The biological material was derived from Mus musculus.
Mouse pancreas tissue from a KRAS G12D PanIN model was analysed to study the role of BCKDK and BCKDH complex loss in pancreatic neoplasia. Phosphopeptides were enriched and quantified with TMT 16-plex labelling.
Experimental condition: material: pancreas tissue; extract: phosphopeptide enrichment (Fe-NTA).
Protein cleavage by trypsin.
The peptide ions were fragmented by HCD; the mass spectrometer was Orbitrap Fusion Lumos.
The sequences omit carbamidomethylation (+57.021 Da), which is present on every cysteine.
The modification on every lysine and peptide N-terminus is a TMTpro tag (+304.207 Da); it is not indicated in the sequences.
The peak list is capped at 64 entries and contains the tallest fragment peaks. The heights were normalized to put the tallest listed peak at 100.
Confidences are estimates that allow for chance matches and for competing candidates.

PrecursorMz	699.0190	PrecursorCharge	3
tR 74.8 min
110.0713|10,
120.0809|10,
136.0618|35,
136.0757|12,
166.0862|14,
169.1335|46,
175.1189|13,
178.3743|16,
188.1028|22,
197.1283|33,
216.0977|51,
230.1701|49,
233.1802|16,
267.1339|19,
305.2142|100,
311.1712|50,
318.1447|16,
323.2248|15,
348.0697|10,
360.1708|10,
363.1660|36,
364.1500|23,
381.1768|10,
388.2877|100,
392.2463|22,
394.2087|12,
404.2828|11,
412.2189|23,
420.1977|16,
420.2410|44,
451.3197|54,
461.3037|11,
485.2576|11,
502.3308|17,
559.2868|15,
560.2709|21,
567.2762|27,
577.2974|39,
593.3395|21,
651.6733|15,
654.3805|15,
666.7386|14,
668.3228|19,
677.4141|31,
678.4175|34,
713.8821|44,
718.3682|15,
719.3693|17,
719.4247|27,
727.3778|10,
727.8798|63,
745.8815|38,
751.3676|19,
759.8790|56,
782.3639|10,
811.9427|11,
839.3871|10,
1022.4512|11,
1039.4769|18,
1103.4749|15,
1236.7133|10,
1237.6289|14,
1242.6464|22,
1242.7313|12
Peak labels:
  166.0862 y1
  267.1339 y2
  381.1768 y3
  577.2974 y5
  420.2410 b1
  567.2762 b2
  668.3228 b3
  782.3639 b4
  839.3871 b5
  759.8790 b8(2+)
  363.1660 y3-H2O
  364.1500 y3-NH3
  559.2868 y5-H2O
  560.2709 y5-NH3
  718.3682 b4-CH4SO
  1022.4512 b7-CH4SO
  751.3676 b8-NH3(2+)
  392.2463 a1
  311.1712 internal-PVN
  412.2189 internal-PVNT
  120.0809 imm. F
  305.2142 cleaved tag
Peptide: DM[Oxidation]TNGSCKPVNTF (confident)
Elemental formula: C76[13C]14H145N19[15N]4O29S2
Matched intensity: 37%
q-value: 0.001
Precursor neutral mass: 2094.035 Da
Cleavage: one end was not made by the enzyme
Order not shown by the fragments: S6-K8, P9-V10